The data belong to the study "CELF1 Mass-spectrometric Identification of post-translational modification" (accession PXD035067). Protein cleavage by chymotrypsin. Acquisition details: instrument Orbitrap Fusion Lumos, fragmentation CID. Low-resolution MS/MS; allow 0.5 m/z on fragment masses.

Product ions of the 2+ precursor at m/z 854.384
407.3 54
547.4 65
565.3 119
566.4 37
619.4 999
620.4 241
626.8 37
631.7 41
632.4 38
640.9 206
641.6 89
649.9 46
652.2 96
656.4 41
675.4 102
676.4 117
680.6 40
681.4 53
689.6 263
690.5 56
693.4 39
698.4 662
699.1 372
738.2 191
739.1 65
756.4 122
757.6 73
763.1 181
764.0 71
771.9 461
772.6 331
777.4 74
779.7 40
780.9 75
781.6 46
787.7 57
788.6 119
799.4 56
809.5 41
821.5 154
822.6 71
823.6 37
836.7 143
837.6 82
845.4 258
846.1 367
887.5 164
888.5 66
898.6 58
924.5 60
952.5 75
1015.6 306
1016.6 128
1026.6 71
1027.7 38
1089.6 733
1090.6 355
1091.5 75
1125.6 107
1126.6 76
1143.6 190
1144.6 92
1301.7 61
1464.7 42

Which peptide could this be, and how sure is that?
SRYPDHMKQHDFF
Conf.: 0.99

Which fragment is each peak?
619.4 = b_5, 1089.6 = y_8, 698.4 = b_11++, 771.9 = b_12++, 1090.6 = y_8 isotope, 1015.6 = b_8, 845.4 = p-H2O++, 620.4 = b_5 isotope, 640.9 = b_10++, 1143.6 = b_9, 887.5 = b_7, 821.5 = y_6, 1016.6 = b_8 isotope, 756.4 = b_6, 565.3 = y_4, 676.4 = y_5-NH3, 1125.6 = b_9-H2O, 675.4 = y_5-H2O, 1144.6 = b_9 isotope, 952.5 = y_7, 757.6 = b_6 isotope, 822.6 = y_6 isotope, 888.5 = b_7 isotope, 547.4 = y_4-H2O, 1301.7 = y_10, 407.3 = b_3, 1464.7 = y_11, 693.4 = y_5, 566.4 = y_4 isotope

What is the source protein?
Green fluorescent protein (GFP, P42212, Aequorea victoria), residues 72 to 84.

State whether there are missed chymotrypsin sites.
The sequence shows 1: after F12.